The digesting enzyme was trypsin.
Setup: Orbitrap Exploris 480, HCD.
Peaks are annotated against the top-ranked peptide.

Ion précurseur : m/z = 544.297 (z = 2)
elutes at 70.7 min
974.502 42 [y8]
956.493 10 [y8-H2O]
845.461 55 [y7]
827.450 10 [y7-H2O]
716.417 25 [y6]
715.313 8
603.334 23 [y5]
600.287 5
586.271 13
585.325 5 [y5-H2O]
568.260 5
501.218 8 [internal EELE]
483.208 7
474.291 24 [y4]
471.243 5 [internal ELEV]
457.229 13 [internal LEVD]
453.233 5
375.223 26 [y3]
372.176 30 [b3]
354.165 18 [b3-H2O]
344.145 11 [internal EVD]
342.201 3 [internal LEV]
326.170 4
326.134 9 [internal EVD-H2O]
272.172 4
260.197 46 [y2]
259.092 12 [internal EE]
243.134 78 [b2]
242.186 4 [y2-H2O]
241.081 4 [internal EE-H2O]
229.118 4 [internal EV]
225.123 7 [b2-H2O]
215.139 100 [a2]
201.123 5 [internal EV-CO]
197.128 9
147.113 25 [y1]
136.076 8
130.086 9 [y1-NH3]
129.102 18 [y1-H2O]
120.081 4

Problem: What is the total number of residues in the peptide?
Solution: The peptide is 9 residues long.

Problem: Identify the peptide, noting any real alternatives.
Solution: IEELEVDIK
Confidence in the match: 99%

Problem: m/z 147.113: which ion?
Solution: At m/z 147.113 the ion is y1, which denotes the last residue (K), charge 1+.